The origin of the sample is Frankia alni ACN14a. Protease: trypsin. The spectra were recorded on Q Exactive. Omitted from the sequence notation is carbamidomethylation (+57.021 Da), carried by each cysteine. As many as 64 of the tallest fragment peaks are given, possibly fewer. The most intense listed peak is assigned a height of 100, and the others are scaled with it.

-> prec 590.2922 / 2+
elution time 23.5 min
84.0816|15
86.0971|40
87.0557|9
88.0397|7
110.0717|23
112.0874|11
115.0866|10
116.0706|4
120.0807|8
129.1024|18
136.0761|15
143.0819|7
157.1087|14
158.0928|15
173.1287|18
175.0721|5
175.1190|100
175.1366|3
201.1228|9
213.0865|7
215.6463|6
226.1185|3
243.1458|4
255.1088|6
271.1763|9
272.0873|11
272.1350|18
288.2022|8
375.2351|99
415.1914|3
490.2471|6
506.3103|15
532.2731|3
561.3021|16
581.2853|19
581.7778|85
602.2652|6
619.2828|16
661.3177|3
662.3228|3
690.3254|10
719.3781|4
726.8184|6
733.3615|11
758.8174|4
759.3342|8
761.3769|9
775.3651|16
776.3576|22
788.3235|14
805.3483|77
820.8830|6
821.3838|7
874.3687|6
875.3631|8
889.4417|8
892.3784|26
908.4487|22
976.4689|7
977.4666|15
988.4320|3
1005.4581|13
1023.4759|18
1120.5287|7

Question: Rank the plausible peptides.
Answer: RDFAEADSIR, 0.99

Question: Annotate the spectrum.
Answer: Imm-L/I = 86.10, Imm-D = 88.04, Imm-R-NH3 = 112.09, Imm-F = 120.08, y1-H2O = 157.11, y1-NH3 = 158.09, internal SI-CO = 173.13, y1 = 175.12, internal SI = 201.12, b2-NH3 = 255.11, y2-NH3 = 271.18, b2 = 272.14, y2 = 288.20, y3 = 375.24, y5 = 561.30, p-H2O^2+ = 581.29, p-NH3^2+ = 581.78, b5 = 619.28, a6 = 662.32, b6 = 690.33, y7 = 761.38, b7-NH3 = 788.32, b7 = 805.35, b8-H2O = 874.37, b8 = 892.38, y8 = 908.45, a9 = 977.47, b9-NH3 = 988.43, b9 = 1005.46, y9 = 1023.48